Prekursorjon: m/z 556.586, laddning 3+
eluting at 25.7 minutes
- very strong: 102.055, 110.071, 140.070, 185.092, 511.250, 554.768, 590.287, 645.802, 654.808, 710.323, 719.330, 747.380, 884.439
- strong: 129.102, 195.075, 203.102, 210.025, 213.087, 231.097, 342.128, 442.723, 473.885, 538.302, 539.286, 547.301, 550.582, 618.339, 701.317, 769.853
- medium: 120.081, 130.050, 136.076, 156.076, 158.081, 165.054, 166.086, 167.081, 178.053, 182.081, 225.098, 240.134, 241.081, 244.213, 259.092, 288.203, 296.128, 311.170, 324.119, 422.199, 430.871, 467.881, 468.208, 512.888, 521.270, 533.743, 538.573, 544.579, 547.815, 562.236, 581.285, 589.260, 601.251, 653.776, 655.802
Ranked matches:
* ETEEASHHEAC(cam)VRL | 99%
Molecular formula: C67H106N22O26S | Calculated monoisotopic mass: 1666.7369 Da | Explained intensity: 61% | Bond coverage: 11 of 13 | From protein: Septin-8 (SEPTIN8, Q92599) | Residues: 70-83 | Organism: Homo sapiens | Measured neutral mass: 1666.736 Da | Stretches of unproven order: C11-V12, R13-L14
Peaks accounted for: y2 at 288.203; y4 at 547.301; y5 at 618.339; y6 at 747.380; y7 at 884.439; y7(2+) at 442.723; y8(2+) at 511.250; y9(2+) at 554.768; y10(2+) at 590.287; y11(2+) at 654.808; y12(2+) at 719.330; y13(2+) at 769.853; b2 at 231.097; y10-18(2+) at 581.285; y11-18(2+) at 645.802; y12-18(2+) at 710.323; b2-18 at 213.087; b3-18 at 342.128; a1 at 102.055; a2 at 203.102; parent-18(3+) at 550.582; SH internal at 225.098; EE-18 internal at 241.081; EE internal at 259.092; imm. H at 110.071

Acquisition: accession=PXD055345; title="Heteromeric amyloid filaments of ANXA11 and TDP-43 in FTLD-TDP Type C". organism=Homo sapiens. Sarkosyl-insoluble filaments were extracted from cortex of individuals with FTLD-TDP Type C and analysed by chymotryptic peptide mass spectrometry. The aim was to identify the proteins that make up the filaments, including ANXA11 together with TDP-43. Runs are STAGE-tip peptide fractions from two individuals. Protease: chymotrypsin. Instrument: Q Exactive Plus (fragmentation by HCD).